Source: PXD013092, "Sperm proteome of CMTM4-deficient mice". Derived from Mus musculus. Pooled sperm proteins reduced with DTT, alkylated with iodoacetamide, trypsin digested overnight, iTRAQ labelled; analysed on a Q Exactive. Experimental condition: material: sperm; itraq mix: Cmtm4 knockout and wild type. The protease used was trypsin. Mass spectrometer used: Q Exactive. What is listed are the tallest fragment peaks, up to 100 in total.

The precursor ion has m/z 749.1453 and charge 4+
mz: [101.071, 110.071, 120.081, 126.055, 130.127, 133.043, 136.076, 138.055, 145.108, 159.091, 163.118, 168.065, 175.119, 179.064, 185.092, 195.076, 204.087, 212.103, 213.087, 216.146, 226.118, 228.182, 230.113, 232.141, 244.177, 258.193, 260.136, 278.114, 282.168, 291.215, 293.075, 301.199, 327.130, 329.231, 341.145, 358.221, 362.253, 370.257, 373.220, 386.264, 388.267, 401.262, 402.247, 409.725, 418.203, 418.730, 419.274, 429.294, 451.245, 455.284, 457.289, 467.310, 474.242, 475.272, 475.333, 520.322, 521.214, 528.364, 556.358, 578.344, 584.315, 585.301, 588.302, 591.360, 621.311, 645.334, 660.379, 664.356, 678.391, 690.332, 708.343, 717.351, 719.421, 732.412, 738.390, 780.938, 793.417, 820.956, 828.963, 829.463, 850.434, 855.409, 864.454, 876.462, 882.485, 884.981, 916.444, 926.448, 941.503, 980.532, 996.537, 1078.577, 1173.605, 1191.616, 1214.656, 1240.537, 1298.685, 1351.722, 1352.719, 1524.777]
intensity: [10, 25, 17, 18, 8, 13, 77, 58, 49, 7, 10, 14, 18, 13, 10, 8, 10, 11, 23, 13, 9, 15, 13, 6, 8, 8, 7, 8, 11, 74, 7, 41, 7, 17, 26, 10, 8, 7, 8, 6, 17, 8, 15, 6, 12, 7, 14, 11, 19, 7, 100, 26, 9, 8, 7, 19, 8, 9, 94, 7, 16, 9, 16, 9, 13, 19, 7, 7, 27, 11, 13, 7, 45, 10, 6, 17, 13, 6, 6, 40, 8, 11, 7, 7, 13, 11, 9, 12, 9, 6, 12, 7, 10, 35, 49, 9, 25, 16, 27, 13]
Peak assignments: 291.22 -> y(1) +K[iTRAQ4plex], 419.27 -> y(2) +Q, 520.32 -> y(3) +T, 591.36 -> y(4) +A, 678.39 -> y(5) +S, 793.42 -> y(6) +D, 1191.62 -> y(10), 732.41 -> y(11)^2 +K[iTRAQ4plex], 780.94 -> y(12)^2 +P, 829.46 -> y(13)^2 +P, 216.15 -> b(1) +[iTRAQ4plex]-A, 329.23 -> b(2) +I, 457.29 -> b(3) +Q, 556.36 -> b(4) +V, 719.42 -> b(5) +Y, 882.49 -> b(6) +Y, 996.54 -> b(7) +N, 401.26 -> y(2)-18, 402.25 -> y(2)-17, 660.38 -> y(5)-18, 1173.61 -> y(10)-18, 820.96 -> y(13)-17^2, 884.98 -> y(14)-17^2, 941.50 -> b(14)-18^2, 429.29 -> a(3), 528.36 -> a(4), 185.09 -> internal-PD-28, 212.10 -> internal-NP, 213.09 -> internal-PD, 226.12 -> internal-QP, 230.11 -> internal-TQ, 278.11 -> internal-YN, 327.13 -> internal-NPD, 341.15 -> internal-PDQ, 370.26 -> internal-PK[iTRAQ4plex], 467.31 -> internal-PPK[iTRAQ4plex], 101.07 -> immonium Q, 136.08 -> immonium Y, 145.11 -> intact tag
Call: [iTRAQ4plex]-AIQVYYNPDQPPK[iTRAQ4plex]PGMIDSATQK[iTRAQ4plex] (confidence 99%)
Calculated mass: 2992.5694 Da; Precursor error: -5.8 ppm; Matched intensity: 54%; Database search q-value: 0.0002; Source protein: Fibrinogen gamma chain (Fgg, Q8VCM7); Residues: 88-110; Organism: Mus musculus; Precursor neutral mass: 2992.552 Da; Order not shown by the fragments: P8-Q10, P14-I17